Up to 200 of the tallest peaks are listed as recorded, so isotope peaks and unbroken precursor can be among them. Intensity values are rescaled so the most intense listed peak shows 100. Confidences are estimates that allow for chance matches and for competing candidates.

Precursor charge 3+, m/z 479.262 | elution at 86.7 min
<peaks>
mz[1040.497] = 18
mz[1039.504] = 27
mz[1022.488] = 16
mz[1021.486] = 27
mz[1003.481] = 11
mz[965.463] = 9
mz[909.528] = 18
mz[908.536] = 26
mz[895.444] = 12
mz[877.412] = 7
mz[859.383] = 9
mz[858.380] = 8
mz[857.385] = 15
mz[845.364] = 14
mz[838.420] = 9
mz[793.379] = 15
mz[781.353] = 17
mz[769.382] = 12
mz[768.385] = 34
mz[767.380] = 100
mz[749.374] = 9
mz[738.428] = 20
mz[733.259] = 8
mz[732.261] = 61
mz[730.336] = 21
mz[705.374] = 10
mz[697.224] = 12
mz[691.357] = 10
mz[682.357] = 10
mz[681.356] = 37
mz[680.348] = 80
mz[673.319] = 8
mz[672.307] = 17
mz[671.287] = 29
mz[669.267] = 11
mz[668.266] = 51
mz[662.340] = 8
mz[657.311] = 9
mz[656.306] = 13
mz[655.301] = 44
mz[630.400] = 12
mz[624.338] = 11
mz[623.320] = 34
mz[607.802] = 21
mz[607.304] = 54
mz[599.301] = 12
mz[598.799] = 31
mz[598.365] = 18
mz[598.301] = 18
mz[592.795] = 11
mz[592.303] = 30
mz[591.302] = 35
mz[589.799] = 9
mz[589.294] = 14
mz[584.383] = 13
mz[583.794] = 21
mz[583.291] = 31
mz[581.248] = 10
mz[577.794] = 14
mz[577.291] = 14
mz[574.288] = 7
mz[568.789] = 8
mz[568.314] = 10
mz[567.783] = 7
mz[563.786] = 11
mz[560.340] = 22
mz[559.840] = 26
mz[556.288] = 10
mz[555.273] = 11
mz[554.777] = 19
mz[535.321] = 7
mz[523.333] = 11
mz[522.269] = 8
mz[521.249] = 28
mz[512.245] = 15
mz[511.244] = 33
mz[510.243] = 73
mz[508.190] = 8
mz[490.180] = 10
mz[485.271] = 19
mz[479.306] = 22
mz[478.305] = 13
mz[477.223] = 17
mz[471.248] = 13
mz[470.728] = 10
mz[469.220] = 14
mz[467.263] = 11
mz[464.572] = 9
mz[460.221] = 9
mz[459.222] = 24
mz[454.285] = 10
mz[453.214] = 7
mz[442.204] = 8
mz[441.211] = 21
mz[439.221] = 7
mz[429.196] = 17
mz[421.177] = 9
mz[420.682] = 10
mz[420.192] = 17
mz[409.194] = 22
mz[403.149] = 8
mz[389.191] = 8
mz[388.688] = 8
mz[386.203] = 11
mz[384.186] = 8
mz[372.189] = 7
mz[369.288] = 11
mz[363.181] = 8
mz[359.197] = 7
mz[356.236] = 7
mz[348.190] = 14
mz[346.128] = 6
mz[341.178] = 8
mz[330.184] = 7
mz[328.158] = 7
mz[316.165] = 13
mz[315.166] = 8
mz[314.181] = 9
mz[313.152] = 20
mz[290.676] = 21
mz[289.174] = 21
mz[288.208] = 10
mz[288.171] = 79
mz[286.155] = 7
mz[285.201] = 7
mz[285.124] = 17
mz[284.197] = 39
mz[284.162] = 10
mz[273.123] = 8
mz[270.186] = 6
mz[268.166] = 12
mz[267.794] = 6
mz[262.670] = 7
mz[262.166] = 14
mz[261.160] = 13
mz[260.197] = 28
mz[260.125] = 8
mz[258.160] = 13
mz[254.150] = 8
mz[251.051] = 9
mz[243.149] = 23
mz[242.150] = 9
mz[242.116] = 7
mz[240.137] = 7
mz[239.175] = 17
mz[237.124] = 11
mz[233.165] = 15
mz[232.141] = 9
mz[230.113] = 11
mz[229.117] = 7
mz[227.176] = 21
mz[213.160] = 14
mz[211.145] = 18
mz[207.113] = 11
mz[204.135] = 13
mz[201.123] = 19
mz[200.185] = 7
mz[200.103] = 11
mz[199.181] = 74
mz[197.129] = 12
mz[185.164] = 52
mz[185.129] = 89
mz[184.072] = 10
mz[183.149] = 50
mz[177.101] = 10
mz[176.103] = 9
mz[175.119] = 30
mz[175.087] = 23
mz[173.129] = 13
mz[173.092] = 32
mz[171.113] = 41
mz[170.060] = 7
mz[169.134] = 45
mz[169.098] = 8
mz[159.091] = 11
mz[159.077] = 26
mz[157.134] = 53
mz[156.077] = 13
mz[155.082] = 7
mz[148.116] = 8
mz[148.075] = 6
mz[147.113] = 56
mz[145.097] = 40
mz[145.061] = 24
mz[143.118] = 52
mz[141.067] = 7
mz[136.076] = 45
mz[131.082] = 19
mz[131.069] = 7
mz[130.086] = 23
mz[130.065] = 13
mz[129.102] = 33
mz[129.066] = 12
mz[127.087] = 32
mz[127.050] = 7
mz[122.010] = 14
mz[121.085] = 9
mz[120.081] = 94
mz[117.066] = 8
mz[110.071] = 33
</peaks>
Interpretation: IAVIGSGASGLTC(+45.99)IK
Chance of being right: 99%
Could also be: n/a
Matched intensity: 24%; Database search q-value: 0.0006; Protein match: Flavin-containing monooxygenase 5 (Fmo5, Q8K4C0); Position in protein: 6-20
Assigned peaks: 129.102 [y1-H2O]; 130.086 [y1-NH3]; 147.113 [y1]; 148.116 [y1 M+1]; 157.134 [a2]; 185.129 [b2]; 260.197 [y2]; 284.197 [b3]; 285.201 [b3 M+1]; 315.166 [internal-IGSG]; 409.194 [y3]; 439.221 [y9-H2O^2+]; 477.223 [internal-LTC(+45.99)I]; 510.243 [y4]; 511.244 [y4 M+1]; 512.245 [y4 M+2]; 567.783 [y12-H2O^2+]; 623.320 [y5]; 662.340 [y6-H2O]; 680.348 [y6]; 681.356 [y6 M+1]; 682.357 [y6 M+2]; 749.374 [y7-H2O]; 767.380 [y7]; 768.385 [y7 M+1]; 769.382 [y7 M+2]; 838.420 [y8]; 895.444 [y9]; 1021.486 [y11-H2O]; 1022.488 [y11-H2O M+1]

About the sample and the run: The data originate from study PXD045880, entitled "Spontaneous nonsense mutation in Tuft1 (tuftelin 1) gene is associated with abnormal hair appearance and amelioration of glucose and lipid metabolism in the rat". Sample origin: Rattus norvegicus. Experimental condition: strain: BXH6 recombinant inbred; material: liver; genotype: Tuft1 nonsense mutant. Peptides were generated by digestion with trypsin. Note that the data were acquired on Orbitrap Exploris 480 with HCD fragmentation.